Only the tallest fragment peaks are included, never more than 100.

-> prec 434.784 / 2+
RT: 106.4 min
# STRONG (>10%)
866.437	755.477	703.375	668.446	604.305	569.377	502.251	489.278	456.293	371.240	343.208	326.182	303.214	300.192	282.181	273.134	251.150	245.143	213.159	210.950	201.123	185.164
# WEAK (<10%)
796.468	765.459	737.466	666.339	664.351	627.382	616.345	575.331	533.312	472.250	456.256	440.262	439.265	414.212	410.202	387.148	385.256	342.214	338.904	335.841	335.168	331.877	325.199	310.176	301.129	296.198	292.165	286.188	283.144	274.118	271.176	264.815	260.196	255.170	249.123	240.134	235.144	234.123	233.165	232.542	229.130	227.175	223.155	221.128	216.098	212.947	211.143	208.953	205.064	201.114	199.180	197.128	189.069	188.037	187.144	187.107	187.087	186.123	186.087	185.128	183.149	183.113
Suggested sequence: LSVLLPAR, 99%
Calculated mass: 867.5542 Da; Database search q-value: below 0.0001; Species: Chlorobaculum tepidum; Residues the ladder does not order: P6-R8
Fragment annotation: 183.113 = b2-H2O | 183.149 = int LP-CO | 185.164 = int VL-CO | 187.107 = int SV | 199.180 = int LL-CO | 201.123 = b2 | 211.143 = int LP | 213.159 = int VL | 227.175 = int LL | 229.130 = y2-NH3 | 282.181 = b3-H2O | 300.192 = b3 | 325.199 = y3-H2O | 326.182 = y3-NH3 | 343.208 = y3 | 439.265 = y4-NH3 | 456.293 = y4 | 569.377 = y5 | 668.446 = y6 | 737.466 = y7-H2O | 755.477 = y7

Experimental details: Sample species: Chlorobaculum tepidum TLS. Recorded for this sample: material: whole cell lysate; time: 40 hours post incubation. The digest was prepared with trypsin. Fragment ions were generated by HCD.